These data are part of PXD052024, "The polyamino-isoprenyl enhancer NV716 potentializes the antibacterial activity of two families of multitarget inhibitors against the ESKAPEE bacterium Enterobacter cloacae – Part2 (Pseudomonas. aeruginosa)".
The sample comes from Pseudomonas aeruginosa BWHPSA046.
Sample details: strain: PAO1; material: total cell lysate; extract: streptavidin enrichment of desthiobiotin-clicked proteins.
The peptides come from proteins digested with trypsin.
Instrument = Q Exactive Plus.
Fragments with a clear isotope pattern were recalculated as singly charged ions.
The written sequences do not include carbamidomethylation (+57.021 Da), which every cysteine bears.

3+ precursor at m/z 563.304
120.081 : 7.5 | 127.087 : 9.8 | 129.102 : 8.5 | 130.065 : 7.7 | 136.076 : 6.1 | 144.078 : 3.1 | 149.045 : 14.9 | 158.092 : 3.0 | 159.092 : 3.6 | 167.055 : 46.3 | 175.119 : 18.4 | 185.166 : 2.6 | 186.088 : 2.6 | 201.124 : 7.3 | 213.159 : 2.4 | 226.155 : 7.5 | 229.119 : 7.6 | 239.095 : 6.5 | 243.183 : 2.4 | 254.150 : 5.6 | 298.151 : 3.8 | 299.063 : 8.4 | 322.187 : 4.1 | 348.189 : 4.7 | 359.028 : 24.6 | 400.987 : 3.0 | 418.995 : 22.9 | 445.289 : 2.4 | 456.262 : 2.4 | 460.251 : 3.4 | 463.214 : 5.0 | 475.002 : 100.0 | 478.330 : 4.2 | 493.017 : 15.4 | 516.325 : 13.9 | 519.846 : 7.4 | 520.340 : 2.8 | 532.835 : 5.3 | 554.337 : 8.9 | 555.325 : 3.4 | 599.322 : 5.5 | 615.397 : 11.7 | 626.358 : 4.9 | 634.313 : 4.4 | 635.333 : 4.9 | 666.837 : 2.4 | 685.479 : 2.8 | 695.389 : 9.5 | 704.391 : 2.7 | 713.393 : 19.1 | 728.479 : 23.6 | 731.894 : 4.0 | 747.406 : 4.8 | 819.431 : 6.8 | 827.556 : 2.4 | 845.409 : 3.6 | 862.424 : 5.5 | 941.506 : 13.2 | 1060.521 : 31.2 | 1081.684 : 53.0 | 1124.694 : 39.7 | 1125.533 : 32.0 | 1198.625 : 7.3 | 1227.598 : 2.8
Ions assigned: 348.189: y4 | 463.214: y5 | 634.313: y6 | 747.406: y7 | 862.424: y8 | 456.262: b4 | 555.325: b5 | 626.358: b6 | 713.393: b7 | 941.506: b9 | 129.102: y1-H2O | 845.409: y8-NH3 | 127.087: b2-NH3++ | 695.389: b7-H2O
Rank 1: LRGEVASIDIK[Carbamyl]DGSGK (low, 40%)
Precursor neutral mass: 1686.890 Da